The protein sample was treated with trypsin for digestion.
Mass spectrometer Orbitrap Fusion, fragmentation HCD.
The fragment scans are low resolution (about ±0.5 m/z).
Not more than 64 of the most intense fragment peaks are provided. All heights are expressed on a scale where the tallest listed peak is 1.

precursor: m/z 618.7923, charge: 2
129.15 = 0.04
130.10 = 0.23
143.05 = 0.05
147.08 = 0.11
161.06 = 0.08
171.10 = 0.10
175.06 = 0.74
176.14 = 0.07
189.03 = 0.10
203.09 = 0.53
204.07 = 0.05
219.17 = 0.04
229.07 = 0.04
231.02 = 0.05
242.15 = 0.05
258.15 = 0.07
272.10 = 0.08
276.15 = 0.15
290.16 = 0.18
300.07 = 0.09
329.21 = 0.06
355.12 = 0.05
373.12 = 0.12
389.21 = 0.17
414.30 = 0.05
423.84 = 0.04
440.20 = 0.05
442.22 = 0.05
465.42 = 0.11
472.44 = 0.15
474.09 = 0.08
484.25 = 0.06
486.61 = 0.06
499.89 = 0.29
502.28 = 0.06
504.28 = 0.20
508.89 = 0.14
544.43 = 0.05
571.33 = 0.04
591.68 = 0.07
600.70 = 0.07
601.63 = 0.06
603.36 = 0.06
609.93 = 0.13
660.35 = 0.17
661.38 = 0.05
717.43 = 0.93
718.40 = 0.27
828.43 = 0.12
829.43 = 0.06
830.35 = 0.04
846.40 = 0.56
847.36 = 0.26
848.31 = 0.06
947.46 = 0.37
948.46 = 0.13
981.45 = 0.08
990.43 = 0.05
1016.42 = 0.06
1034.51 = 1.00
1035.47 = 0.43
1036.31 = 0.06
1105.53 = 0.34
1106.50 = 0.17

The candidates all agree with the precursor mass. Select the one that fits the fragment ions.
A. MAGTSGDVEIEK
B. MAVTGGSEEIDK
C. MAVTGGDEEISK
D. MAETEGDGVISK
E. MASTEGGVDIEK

The answer is E. Looking at matched b and y ions, we get 7 for A, 6 for B, 5 for C, 4 for D and 16 for E.

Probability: 99%
Matched peaks:
mz,ion
129.15,y1-H2O
130.10,y1-NH3
147.08,y1
175.06,a2
203.09,b2
258.15,y2-H2O
272.10,b3-H2O
276.15,y2
290.16,b3
373.12,b4-H2O
389.21,y3
423.84,y8^2
465.42,y9-H2O^2
474.09,y9^2
502.28,b5-H2O
504.28,y4
508.89,y10-H2O^2
603.36,y5
609.93,parent-H2O^2
660.35,y6
661.38,y6+i
717.43,y7
718.40,y7+i
828.43,y8-H2O
846.40,y8
847.36,y8+i
848.31,b9
947.46,y9
948.46,y9+i
1016.42,y10-H2O
1034.51,y10
1035.47,y10+i
1105.53,y11
1106.50,y11+i